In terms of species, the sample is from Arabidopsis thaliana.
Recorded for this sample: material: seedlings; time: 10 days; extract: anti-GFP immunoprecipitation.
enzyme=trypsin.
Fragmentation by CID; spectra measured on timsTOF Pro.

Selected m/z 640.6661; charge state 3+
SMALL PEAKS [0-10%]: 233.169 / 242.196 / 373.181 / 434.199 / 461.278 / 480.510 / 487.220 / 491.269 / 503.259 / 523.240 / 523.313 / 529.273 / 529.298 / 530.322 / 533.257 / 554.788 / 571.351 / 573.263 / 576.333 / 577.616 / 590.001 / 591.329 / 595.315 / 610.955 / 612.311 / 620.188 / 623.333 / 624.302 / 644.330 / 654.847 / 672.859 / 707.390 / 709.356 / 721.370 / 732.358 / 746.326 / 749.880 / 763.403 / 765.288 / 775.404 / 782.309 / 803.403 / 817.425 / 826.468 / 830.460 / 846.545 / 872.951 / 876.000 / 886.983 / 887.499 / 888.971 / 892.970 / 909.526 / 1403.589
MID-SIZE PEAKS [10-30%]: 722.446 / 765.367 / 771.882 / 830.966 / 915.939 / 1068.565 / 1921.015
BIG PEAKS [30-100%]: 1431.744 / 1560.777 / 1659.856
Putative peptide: FLVESYISHVESERPK
How sure: 0.90
PTMs: none; Chemical formula: C87H134N22O27; Precursor error: -1.3 ppm; Matched intensity: 45%; Measured neutral mass: 1918.976 Da; Order not fixed by the main ion series: H9-K16
Fragment annotation: 1659.856 [y14], 1560.777 [y13], 1431.744 [y12], 1068.565 [y9], 672.859 [y11^2+], 591.329 [y10^2+], 886.983 [y15^2+], 721.370 [b6-H2O], 491.269 [y8^2+], 233.169 [a2]